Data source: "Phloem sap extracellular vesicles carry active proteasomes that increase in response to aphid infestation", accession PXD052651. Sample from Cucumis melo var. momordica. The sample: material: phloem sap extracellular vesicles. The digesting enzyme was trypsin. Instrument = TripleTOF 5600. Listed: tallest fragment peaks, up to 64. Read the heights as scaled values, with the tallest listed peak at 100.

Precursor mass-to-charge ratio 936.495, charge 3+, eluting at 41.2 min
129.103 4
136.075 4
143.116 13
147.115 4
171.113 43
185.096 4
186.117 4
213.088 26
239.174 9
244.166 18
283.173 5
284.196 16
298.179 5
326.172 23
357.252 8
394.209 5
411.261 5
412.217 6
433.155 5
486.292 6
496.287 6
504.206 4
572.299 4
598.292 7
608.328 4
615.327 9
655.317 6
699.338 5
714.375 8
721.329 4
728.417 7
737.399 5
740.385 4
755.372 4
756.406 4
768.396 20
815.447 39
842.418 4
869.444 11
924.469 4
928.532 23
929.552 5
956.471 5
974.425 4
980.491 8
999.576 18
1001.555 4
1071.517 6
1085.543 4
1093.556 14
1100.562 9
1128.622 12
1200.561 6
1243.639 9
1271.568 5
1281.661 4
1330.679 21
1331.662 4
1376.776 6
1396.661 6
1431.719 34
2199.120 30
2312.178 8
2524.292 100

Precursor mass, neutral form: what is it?
First m/z − 1.00728, then × 3: 2806.463 Da.

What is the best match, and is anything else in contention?
AVIPDIPGKEWGITSDEALSLEELPK
Probability: 99%

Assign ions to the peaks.
129.103 → y1-H2O
143.116 → a2
147.115 → y1
171.113 → b2
213.088 → int PD
244.166 → y2
284.196 → b3
326.172 → int IPD
357.252 → y3
412.217 → int PGKE
433.155 → int TSDE
486.292 → y4
615.327 → y5
655.317 → int PGKEWG
728.417 → y6
815.447 → y7
928.532 → y8
999.576 → y9
1128.622 → y10
1243.639 → y11
1330.679 → y12
1376.776 → b13
1431.719 → y13
2199.120 → y20
2312.178 → y21
2524.292 → y23

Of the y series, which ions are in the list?
y1, y2, y3, y4, y5, y6, y7, y8, y9, y10, y11, y12, y13, y20, y21 and y23.

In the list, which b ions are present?
b2, b3 and b13.

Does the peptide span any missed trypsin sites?
1; cleavage was missed after K9.